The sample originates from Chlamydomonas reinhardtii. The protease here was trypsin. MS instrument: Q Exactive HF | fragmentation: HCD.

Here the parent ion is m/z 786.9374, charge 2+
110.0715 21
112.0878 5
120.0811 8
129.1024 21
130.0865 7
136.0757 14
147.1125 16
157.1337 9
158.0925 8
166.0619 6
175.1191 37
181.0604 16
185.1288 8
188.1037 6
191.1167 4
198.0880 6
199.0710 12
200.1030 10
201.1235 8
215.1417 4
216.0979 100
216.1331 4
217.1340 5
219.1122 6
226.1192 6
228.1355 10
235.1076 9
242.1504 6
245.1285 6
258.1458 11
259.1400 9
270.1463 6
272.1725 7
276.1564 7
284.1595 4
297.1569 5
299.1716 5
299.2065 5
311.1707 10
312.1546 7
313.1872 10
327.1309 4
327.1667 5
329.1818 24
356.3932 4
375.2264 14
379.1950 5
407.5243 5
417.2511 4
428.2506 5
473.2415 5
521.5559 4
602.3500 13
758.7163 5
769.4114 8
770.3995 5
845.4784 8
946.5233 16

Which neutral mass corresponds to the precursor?
1571.860 Da, where the mass equals 2 times (m/z − 1.00728).

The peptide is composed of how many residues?
Its length is 16 residues.

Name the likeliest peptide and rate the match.
1. SQLAQVTGSVGGLVEK: 0.99

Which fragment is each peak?
mz,ion
129.1024,y_1-H2O
130.0865,y_1-NH3
147.1125,y_1
157.1337,int(LA-CO)
185.1288,int(LA)
188.1037,a_2
198.0880,b_2-H2O
199.0710,b_2-NH3
200.1030,int(AQ)
201.1235,int(VT)
216.0979,b_2
228.1355,int(QV)
242.1504,int(QL)
258.1458,y_2-H2O
276.1564,y_2
299.1716,int(AQV)
311.1707,b_3-H2O
312.1546,b_3-NH3
313.1872,int(QLA)
329.1818,b_3
375.2264,y_3
602.3500,y_6
845.4784,y_9
946.5233,y_10

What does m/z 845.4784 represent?
That's y_9 at m/z 845.4784, in other words the last 9 residues (GSVGGLVEK), charge 1+.

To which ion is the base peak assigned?
Ion b_2 is the peak at m/z 216.0979: the first 2 residues (SQ), charge 1+.

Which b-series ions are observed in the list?
b2 and b3.